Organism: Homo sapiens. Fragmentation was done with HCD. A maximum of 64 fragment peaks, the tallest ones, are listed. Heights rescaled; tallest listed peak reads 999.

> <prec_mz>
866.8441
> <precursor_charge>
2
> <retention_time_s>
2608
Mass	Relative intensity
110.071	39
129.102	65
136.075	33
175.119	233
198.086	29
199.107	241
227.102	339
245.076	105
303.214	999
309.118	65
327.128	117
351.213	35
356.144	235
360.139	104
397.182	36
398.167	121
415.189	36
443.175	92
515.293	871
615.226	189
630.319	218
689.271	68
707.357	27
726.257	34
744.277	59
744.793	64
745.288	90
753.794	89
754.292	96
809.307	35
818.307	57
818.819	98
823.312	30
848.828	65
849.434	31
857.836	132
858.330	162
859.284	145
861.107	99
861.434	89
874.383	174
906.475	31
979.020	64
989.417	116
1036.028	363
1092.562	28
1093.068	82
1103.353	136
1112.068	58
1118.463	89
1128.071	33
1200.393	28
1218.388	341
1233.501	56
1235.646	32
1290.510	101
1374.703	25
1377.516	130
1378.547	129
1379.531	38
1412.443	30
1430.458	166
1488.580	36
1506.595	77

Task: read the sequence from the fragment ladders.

The precursor's neutral mass is 1731.674 Da, given m/z 866.8441 and charge 2+.

y series | from C-terminus | start H2O + H+ (19.018):
y1 175.119: +156.101 = R
y2 303.214: +128.095 = K
y4 515.293: +212.079 = a gap (could be D + P, in either order)
y5 630.319: +115.026 = D
y7 874.383: +244.064 = a gap (could be D + E, in either order)
y8 989.417: +115.034 = D
y9 1118.463: +129.046 = E
y10 1233.501: +115.038 = D
y11 1290.510: +57.009 = G
y13 1506.595: +216.085 = a gap (could be D + T, or E + S, in either order)
How far from the last y ion to MH+? 226.09 = a gap (could be E + P, in either order)

b-ion ladder, read starting at the N-terminus, from a single proton (1.007):
b2 227.102: +226.095 = a gap (could be E + P, in either order)
b3 356.144: +129.042 = E
b4 443.175: +87.031 = S
b6 615.226: +172.051 = a gap (could be D + G, in either order)
b7 744.277: +129.051 = E
b 1218.388: +474.111 = a stretch that the mass alone does not identify
b 1430.458: +212.070 = a gap (could be D + P, in either order)
Delta mass, final b ion to full peptide (MH+ minus water): 284.21 = a gap (could be K + R, in either order)

These steps get as far as <gap 226.095>ESGDED<gap 244.064>D<gap 212.070>KR, leaving the gaps open.

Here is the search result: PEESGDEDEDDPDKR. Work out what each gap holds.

Gap 226.095 -> PE (226.095)
Gap 244.064 -> ED (244.070)
Gap 212.070 -> PD (212.080)
Total: 1731.671 Da calculated, 1731.674 Da from the precursor.

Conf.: 99%
Ion assignments:
* 175.12 = y1
* 303.21 = y2
* 515.29 = y4
* 630.32 = y5
* 874.38 = y7
* 989.42 = y8
* 1118.46 = y9
* 1233.50 = y10
* 1290.51 = y11
* 1377.52 = y12
* 689.27 = y12(2+)
* 1506.60 = y13
* 753.79 = y13(2+)
* 818.31 = y14(2+)
* 227.10 = b2
* 356.14 = b3
* 443.18 = b4
* 615.23 = b6
* 744.28 = b7
* 859.28 = b8
* 1103.35 = b10
* 1218.39 = b11
* 1430.46 = b13
* 1488.58 = y13-H2O
* 744.79 = y13-H2O(2+)
* 745.29 = y13-NH3(2+)
* 809.31 = y14-H2O(2+)
* 726.26 = b7-H2O
* 1200.39 = b11-H2O
* 1412.44 = b13-H2O
* 199.11 = a2
* 857.84 = precursor-H2O(2+)
* 858.33 = precursor-NH3(2+)
* 245.08 = int. DE
* 754.29 = y13(2+) M+1